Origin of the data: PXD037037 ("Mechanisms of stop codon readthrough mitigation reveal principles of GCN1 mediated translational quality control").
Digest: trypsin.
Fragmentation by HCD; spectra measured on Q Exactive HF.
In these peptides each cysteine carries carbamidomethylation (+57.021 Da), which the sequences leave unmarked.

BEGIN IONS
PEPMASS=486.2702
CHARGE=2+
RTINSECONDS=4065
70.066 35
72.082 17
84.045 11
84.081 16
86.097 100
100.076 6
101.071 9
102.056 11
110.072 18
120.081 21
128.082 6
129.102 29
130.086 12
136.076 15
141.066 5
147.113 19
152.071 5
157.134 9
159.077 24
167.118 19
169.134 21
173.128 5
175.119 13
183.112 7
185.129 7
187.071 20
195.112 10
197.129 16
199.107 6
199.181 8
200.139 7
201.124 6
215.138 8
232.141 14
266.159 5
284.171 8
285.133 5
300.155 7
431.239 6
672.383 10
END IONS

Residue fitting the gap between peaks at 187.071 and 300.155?
The gap is 113.084, which matches leucine or isoleucine (L/I), residue mass 113.084.

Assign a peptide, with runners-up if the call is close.
DALLQFHK (98%)

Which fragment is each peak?
86.10 -> L/I immonium | 129.10 -> y1-H2O | 159.08 -> a2 | 120.08 -> F immonium | 187.07 -> b2 | 147.11 -> y1 | 110.07 -> H immonium | 84.08 -> K-NH3 immonium | 130.09 -> y1-NH3 | 84.05 -> Q-NH3 immonium | 672.38 -> y5 | 157.13 -> int AL-CO | 101.07 -> Q immonium | 284.17 -> y2 | 185.13 -> int AL | 300.16 -> b3 | 431.24 -> y3 | 266.16 -> y2-H2O | 285.13 -> int FH

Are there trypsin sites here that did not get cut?
Missed cleavages: none.